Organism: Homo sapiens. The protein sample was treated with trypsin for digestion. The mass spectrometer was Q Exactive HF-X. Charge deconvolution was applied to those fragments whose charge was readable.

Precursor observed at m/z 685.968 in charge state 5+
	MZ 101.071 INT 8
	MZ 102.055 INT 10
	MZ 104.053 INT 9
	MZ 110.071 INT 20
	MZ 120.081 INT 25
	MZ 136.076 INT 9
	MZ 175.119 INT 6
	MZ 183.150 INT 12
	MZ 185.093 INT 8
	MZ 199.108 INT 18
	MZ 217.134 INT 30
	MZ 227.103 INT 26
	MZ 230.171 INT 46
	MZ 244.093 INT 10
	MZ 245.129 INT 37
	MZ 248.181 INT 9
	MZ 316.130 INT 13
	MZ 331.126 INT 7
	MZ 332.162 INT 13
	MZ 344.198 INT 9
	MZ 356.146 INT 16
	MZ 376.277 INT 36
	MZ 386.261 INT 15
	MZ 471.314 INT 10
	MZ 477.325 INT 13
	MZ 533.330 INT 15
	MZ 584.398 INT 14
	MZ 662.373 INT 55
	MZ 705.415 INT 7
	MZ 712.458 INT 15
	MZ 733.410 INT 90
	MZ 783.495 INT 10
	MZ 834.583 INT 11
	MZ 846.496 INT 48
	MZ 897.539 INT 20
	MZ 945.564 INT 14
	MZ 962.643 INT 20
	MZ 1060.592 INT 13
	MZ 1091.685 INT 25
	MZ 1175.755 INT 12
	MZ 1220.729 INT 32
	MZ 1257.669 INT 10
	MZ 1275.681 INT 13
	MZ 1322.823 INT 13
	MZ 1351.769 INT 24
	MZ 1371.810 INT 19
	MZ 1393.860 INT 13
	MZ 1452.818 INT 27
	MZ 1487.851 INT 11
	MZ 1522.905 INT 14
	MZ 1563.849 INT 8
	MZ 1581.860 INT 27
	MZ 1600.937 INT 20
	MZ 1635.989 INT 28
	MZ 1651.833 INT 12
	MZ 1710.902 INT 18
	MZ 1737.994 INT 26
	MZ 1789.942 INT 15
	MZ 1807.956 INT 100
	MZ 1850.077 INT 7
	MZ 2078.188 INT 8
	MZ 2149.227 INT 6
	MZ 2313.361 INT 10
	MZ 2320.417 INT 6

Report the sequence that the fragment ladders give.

Neutral mass 3424.804 Da (precursor m/z 685.968, 5+).

Start at 19.018 (water plus a proton) and follow the y series from the C-terminus:
y1 376.277: +357.259 = K(+229.16)
y2 477.325: +101.048 = T
y3 834.583: +357.258 = K(+229.16)
y4 962.643: +128.060 = Q
y5 1091.685: +129.042 = E
y6 1220.729: +129.044 = E
y7 1351.769: +131.040 = M
y8 1452.818: +101.049 = T
y9 1581.860: +129.042 = E
y10 1710.902: +129.042 = E
y11 1807.956: +97.054 = P
End of the y ladder to MH+: 1617.85 = a stretch that the mass alone does not identify

Starting from a proton (1.007), the b series reads from the N-terminus:
b? 386.261: +385.254 = a gap (could be R, or G + V, after taking off the terminal +229.16, in either order)
b? 533.330: +147.069 = F
b? 662.373: +129.043 = E
b? 733.410: +71.037 = A
b? 846.496: +113.086 = L/I
b? 945.564: +99.068 = V
b? 1060.592: +115.028 = D
b? 1275.681: +215.089 = a gap (could be N + T, or Q + S, in either order)

Joining the ladders at b 1275.681 and y 1807.956: 343.18 = a stretch that the mass alone does not identify

Reading, N- to C-terminus: <gap 385.254>FEALVD<gap 215.089><gap 343.18>PEETMEEQK(tmt)TK(tmt) (unresolved stretches are given as masses). I and L are not distinguished.

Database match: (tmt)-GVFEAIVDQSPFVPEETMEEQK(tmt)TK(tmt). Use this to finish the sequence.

The gap of 385.254 is (tmt)-GV, calculated 385.253.
The gap of 215.089 is QS, calculated 215.091.
The gap of 343.18 is PFV, calculated 343.190.
Peptide mass: 3424.804 Da (calculated).

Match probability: 99%
Interpreted peaks:
376.28,y1+
477.33,y2+
834.58,y3+
962.64,y4+
1091.69,y5+
1220.73,y6+
1351.77,y7+
1452.82,y8+
1581.86,y9+
1710.90,y10+
1807.96,y11+
386.26,b2+
533.33,b3+
662.37,b4+
733.41,b5+
846.50,b6+
945.56,b7+
1060.59,b8+
1275.68,b10+
1563.85,y9-H2O+
1789.94,y11-H2O+
1257.67,b10-H2O+
705.42,a5+
185.09,int SP
199.11,int PE-CO
217.13,int PF-CO
227.10,int PE
244.09,int DQ
245.13,int PF
331.13,int DQS
332.16,int SPF
344.20,int PFV
356.15,int PEE
101.07,immonium Q
102.06,immonium E
104.05,immonium M
120.08,immonium F
230.17,tag ion